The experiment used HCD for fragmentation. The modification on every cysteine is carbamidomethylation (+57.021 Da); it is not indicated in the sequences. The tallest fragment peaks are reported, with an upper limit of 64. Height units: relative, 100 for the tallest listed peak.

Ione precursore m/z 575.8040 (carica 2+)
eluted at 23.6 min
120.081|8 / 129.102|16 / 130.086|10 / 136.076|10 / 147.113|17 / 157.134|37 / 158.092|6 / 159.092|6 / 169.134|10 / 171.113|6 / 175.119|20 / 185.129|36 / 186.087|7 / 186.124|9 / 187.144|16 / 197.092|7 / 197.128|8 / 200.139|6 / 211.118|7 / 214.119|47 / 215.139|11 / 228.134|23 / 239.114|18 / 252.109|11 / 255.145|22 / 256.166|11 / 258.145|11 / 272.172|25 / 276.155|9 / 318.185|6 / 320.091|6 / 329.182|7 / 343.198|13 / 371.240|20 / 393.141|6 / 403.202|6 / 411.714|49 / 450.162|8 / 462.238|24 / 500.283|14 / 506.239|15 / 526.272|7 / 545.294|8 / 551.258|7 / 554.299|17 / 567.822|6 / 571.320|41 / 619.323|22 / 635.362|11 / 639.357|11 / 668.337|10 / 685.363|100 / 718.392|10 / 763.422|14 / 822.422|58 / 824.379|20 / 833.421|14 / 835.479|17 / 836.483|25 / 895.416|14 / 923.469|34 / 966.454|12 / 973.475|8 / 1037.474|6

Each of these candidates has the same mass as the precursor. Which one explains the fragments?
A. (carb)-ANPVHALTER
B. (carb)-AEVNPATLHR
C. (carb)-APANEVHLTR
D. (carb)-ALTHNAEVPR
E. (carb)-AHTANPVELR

Answer: D

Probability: 0.99
Peaks accounted for: 158.092 (y1-NH3); 169.134 (internal-VP-CO); 175.119 (y1); 186.087 (internal-NA); 187.144 (internal-LT-CO); 197.128 (internal-VP); 200.139 (a2); 211.118 (internal-TH-CO); 215.139 (internal-LT); 228.134 (b2); 239.114 (internal-TH); 252.109 (internal-HN); 255.145 (y2-NH3); 272.172 (y2); 329.182 (b3); 371.240 (y3); 403.202 (y7-NH3++); 411.714 (y7++); 462.238 (y8++); 500.283 (y4); 554.299 (y5-NH3); 571.320 (y5); 668.337 (y6-NH3); 685.363 (y6); 822.422 (y7); 923.469 (y8)